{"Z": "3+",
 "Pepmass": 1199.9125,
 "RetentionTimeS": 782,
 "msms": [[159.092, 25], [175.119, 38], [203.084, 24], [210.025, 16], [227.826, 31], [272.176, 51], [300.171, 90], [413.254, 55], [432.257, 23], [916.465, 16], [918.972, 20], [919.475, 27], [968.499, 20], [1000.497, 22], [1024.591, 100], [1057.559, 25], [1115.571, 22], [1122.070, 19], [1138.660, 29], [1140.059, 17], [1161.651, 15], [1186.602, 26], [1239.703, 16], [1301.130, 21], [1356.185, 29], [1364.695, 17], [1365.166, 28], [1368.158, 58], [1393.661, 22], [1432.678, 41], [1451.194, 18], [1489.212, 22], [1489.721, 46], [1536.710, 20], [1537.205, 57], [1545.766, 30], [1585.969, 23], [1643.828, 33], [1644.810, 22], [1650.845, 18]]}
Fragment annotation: 159.092 [W immonium], 175.119 [y1], 272.176 [a2], 300.171 [b2], 413.254 [b3], 918.972 [y17++], 919.475 [y17++ isotope], 1000.497 [y18++], 1024.591 [y10], 1161.651 [y11], 1536.710 [y28++], 1537.205 [y28++ isotope]
Interpretation: WLLIGDDGQNDEEIYGEFVENHPNNVAAVAIR
ID confidence: 65%
Could also be: WLLIGDDGQNDEELYGEFVENHPNNVAAVAIR 25%
The sequence fits with Ile and with Leu.
Observed mass: 3596.716 Da

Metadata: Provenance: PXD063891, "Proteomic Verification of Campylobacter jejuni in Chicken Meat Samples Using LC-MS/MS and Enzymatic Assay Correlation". Sample details: material: bacterial colonies isolated from retail chicken meat; medium: selective agar, microaerobic, 37 °C; extract: whole-cell lysate, in-gel trypsin digest. For digestion, trypsin was used. Instrument: Orbitrap Exploris 240.